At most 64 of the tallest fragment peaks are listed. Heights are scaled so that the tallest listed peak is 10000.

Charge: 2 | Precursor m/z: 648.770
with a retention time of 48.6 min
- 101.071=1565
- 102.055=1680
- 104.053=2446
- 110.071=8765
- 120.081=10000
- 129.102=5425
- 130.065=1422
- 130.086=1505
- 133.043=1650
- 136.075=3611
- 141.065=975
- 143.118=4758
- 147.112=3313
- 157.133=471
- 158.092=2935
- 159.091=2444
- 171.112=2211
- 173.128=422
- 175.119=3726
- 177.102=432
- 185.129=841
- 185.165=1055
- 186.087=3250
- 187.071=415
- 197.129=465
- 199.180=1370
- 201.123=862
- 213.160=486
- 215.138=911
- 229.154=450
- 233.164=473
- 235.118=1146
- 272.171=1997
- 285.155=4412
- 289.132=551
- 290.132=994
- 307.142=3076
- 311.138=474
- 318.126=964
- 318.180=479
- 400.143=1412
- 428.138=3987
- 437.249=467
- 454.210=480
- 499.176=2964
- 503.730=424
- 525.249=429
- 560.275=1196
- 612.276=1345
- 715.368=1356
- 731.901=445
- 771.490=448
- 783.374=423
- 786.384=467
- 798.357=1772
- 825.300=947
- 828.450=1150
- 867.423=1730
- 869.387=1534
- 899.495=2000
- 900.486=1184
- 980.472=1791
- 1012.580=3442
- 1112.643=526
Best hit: C(+39.99)FHAWSAFC(+57.02)K, 0.75
Measured neutral mass: 1295.525 Da
Assigned peaks:
- 101.071=1565 "unassigned"
- 102.055=1680 "unassigned"
- 104.053=2446 "unassigned"
- 110.071=8765 "imm(H)"
- 120.081=10000 "imm(F)"
- 129.102=5425 "y1-H2O"
- 130.065=1422 "unassigned"
- 130.086=1505 "y1-NH3"
- 133.043=1650 "imm(C(cam))"
- 136.075=3611 "unassigned"
- 141.065=975 "unassigned"
- 143.118=4758 "unassigned"
- 147.112=3313 "y1"
- 157.133=471 "unassigned"
- 158.092=2935 "unassigned"
- 159.091=2444 "imm(W)"
- 171.112=2211 "unassigned"
- 173.128=422 "unassigned"
- 175.119=3726 "unassigned"
- 177.102=432 "unassigned"
- 185.129=841 "unassigned"
- 185.165=1055 "unassigned"
- 186.087=3250 "unassigned"
- 187.071=415 "unassigned"
- 197.129=465 "unassigned"
- 199.180=1370 "unassigned"
- 201.123=862 "unassigned"
- 213.160=486 "unassigned"
- 215.138=911 "unassigned"
- 229.154=450 "unassigned"
- 233.164=473 "unassigned"
- 235.118=1146 "unassigned"
- 272.171=1997 "unassigned"
- 285.155=4412 "unassigned"
- 289.132=551 "y2-H2O"
- 290.132=994 "unassigned"
- 307.142=3076 "y2"
- 311.138=474 "unassigned"
- 318.126=964 "unassigned"
- 318.180=479 "unassigned"
- 400.143=1412 "a3"
- 428.138=3987 "b3"
- 437.249=467 "unassigned"
- 454.210=480 "y3"
- 499.176=2964 "b4"
- 503.730=424 "y8²⁺"
- 525.249=429 "y4"
- 560.275=1196 "unassigned"
- 612.276=1345 "y5"
- 715.368=1356 "unassigned"
- 731.901=445 "unassigned"
- 771.490=448 "unassigned"
- 783.374=423 "unassigned"
- 786.384=467 "unassigned"
- 798.357=1772 "y6"
- 825.300=947 "unassigned"
- 828.450=1150 "unassigned"
- 867.423=1730 "unassigned"
- 869.387=1534 "y7"
- 899.495=2000 "unassigned"
- 900.486=1184 "unassigned"
- 980.472=1791 "unassigned"
- 1012.580=3442 "unassigned"
- 1112.643=526 "unassigned"

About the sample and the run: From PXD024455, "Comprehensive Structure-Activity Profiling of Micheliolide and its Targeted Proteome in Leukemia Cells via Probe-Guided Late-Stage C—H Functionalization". Material from Homo sapiens was analysed. Conditions of this sample: strain: M9-ENL1; material: cell lysate; extract: neutravidin pull-down with biotinylated micheliolide probe. Enzyme: trypsin. Fragmentation by HCD; spectra measured on Q Exactive Plus.